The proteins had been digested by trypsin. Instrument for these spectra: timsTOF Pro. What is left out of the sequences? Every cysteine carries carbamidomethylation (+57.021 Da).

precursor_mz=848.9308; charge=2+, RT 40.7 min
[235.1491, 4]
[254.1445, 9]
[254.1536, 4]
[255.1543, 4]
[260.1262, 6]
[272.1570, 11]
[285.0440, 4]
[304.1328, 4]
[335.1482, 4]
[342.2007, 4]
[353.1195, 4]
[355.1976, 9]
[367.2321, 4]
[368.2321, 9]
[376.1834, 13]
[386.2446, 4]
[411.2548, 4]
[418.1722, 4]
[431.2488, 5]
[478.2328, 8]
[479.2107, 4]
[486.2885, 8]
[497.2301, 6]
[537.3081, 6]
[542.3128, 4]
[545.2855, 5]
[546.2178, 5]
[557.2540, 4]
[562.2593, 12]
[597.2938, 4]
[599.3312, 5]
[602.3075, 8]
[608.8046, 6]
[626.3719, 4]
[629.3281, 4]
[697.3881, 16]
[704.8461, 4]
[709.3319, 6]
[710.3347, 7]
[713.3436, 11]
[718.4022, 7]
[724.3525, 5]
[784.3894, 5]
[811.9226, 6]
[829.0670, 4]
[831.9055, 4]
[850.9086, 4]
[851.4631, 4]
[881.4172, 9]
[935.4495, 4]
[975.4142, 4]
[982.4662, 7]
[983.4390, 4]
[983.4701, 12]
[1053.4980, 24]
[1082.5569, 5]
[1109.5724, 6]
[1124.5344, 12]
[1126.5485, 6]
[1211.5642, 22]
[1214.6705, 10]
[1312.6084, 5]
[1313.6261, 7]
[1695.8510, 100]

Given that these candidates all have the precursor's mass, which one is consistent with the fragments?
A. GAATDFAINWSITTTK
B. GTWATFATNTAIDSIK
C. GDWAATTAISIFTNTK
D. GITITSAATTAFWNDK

Answer: D

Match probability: 0.99
Annotation:
* 1053.4980 = y9
* 1211.5642 = y11
* 697.3881 = b8-H2O
* 376.1834 = y3
* 562.2593 = y4
* 1124.5344 = y10
* 272.1570 = b3
* 713.3436 = y13++
* 881.4172 = y7
* 486.2885 = b5
* 982.4662 = y8
* 811.9226 = y15-NH3++
* 709.3319 = y5
* 1312.6084 = y12
* 254.1536 = b3-H2O
* 367.2321 = b4-H2O
* 597.2938 = y11-H2O++
* 704.8461 = y13-NH3++